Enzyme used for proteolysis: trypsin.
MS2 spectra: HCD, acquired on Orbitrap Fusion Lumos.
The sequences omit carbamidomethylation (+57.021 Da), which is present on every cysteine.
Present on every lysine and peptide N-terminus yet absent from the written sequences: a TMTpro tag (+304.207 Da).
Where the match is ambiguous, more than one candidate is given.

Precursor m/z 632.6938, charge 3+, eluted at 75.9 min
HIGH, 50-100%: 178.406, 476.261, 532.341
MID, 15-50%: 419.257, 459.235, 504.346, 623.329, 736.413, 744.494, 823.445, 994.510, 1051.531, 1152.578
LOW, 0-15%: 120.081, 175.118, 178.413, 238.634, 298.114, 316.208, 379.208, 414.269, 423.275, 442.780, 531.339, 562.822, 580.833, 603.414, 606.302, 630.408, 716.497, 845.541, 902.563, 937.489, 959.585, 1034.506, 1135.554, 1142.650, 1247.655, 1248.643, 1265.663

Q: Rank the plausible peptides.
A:
1) NIVLTGGNSLFPGFR | 99%

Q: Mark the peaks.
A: F immonium at 120.081; y1 at 175.118; y4²⁺ at 238.634; y3 at 379.208; b1 at 419.257; y4-NH3 at 459.235; y4 at 476.261; a2 at 504.346; b2 at 532.341; a3 at 603.414; y5-NH3 at 606.302; y5 at 623.329; a4 at 716.497; y6 at 736.413; b4 at 744.494; y7 at 823.445; b5 at 845.541; b6 at 902.563; y8 at 937.489; b7 at 959.585; y9 at 994.510; y10-NH3 at 1034.506; y10 at 1051.531; y11-NH3 at 1135.554; b9-H2O at 1142.650; y11 at 1152.578; y12-H2O at 1247.655; y12-NH3 at 1248.643; y12 at 1265.663

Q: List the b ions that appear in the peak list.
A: b1, b2, b4, b5, b6 and b7.

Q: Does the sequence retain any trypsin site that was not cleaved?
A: No missed cleavages.